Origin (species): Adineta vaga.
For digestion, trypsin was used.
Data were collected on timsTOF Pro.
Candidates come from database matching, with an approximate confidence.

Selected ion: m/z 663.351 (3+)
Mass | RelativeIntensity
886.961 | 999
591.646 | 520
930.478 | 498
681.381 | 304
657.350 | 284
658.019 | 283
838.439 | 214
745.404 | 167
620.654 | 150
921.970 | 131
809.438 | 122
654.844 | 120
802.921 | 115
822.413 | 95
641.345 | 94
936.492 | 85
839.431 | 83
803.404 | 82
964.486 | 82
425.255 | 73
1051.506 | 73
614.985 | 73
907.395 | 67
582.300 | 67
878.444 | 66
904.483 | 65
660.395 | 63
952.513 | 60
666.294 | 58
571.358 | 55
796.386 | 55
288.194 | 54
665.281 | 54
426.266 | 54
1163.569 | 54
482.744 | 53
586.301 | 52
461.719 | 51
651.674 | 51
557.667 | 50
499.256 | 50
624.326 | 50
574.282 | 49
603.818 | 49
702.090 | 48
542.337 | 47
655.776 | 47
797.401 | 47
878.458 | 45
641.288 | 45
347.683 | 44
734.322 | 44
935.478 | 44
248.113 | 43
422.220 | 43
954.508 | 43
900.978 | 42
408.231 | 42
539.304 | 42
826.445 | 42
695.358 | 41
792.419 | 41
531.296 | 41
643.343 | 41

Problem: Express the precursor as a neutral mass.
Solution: Using (m/z − 1.00728) × 3, the mass is 1987.031 Da.

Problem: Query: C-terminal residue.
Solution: That is arginine (R).

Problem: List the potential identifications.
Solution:
1. KSPADGRLPDAAQGAQHIR [0.99]

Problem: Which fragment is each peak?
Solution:
b7-H2O++: 347.68
y3-NH3: 408.23
b5: 499.26
y11++: 582.30
y17+++: 591.65
y18+++: 620.65
p-H2O+++: 657.35
y6: 681.38
y14++: 745.40
y7-NH3: 792.42
y15++: 802.92
y7: 809.44
y16++: 838.44
y17-NH3++: 878.44
y17++: 886.96
y18-NH3++: 921.97
y18++: 930.48